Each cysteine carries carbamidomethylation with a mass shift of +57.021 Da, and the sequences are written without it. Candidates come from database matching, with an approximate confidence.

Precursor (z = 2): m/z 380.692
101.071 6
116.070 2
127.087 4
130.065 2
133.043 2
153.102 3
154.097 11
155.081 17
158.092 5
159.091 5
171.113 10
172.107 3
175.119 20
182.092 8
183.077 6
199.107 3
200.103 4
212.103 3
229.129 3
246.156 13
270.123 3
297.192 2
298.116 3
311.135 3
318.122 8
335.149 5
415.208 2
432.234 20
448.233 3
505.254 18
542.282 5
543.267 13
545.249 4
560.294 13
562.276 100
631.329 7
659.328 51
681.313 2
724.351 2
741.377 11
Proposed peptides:
- TPGGLCR (99%)
Modifications: only the fixed ones
Calculated monoisotopic mass: 759.3698 Da
Share of listed intensity explained: 63%
Order not shown by the fragments: none
Peak assignments: 127.087 [int. PG-CO], 133.043 [Imm-C(cam)], 155.081 [int. PG], 158.092 [y1-NH3], 171.113 [a2], 175.119 [y1], 199.107 [b2], 212.103 [int. PGG], 318.122 [y2-NH3], 335.149 [y2], 448.233 [y3], 505.254 [y4], 545.249 [y5-NH3], 562.276 [y5], 659.328 [y6]

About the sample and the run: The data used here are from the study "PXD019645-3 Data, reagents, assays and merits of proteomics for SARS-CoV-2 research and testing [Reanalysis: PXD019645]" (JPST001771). Recorded for this sample: material: cells. Digestion protease: trypsin. Spectrometer: Orbitrap Fusion Lumos.